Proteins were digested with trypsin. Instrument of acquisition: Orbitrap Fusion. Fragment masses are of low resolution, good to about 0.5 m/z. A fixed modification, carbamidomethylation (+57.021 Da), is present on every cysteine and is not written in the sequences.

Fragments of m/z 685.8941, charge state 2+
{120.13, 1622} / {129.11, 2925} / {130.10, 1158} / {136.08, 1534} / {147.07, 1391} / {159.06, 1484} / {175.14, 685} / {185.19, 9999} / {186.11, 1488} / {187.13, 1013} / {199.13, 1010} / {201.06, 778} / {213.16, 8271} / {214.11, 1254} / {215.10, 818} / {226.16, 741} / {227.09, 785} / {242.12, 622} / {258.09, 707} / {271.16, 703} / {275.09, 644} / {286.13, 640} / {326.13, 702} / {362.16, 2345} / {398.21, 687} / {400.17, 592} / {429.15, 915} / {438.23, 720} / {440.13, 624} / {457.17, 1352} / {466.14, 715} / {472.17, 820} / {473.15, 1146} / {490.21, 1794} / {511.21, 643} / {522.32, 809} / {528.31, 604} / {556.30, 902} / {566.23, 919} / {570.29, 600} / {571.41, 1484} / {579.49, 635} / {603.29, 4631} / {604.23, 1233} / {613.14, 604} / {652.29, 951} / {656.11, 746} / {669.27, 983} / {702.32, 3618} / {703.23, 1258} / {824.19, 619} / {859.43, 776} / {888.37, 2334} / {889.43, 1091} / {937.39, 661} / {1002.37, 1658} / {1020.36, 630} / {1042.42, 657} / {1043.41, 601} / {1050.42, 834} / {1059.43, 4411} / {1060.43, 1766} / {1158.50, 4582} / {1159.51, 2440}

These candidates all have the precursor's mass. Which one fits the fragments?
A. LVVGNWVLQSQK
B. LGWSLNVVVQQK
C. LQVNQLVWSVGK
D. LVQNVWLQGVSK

A
For the b and y ions, the match counts are 13 for A, 2 for B, 2 for C and 4 for D.

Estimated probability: 0.99
Fragment assignments: y1 at 147.07, y2 at 275.09, y3 at 362.16, y4 at 490.21, y5 at 603.29, y6 at 702.32, y7 at 888.37, y8 at 1002.37, y9 at 1059.43, y10 at 1158.50, b2 at 213.16, b6 at 669.27, y1-H2O at 129.11, y2-NH3 at 258.09, y4-H2O at 472.17, y4-NH3 at 473.15, y9-NH3 at 1042.42, b5-NH3 at 466.14, b6-NH3 at 652.29, a2 at 185.19, immonium W at 159.06, y5 M+1 at 604.23, y6 M+1 at 703.23, y7 M+1 at 889.43, y9 M+1 at 1060.43, y10 M+1 at 1159.51